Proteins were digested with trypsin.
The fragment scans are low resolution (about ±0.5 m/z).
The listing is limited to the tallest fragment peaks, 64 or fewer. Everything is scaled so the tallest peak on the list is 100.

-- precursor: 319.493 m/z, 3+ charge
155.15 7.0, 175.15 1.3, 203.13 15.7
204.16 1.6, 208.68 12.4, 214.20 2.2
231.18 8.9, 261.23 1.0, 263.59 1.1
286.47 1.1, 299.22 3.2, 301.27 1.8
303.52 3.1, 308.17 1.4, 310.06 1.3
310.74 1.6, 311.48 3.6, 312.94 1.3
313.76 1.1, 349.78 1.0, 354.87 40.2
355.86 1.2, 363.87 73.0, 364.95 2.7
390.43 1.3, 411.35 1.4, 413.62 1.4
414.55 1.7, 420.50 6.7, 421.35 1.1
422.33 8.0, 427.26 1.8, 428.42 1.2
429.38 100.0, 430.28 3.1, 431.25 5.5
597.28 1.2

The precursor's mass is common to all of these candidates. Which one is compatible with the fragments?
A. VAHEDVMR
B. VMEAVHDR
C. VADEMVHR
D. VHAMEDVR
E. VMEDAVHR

It is B, VMEAVHDR. Matched fragment ions of the b and y series: 4 for A, 10 for B, 4 for C, 3 for D and 7 for E.

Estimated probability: 99%
Fragment matches:
y7++: 429.38
y6++: 363.87
y6-H2O++: 354.87
a2+: 203.13
b2+: 231.18
b4+: 431.25
y5++: 299.22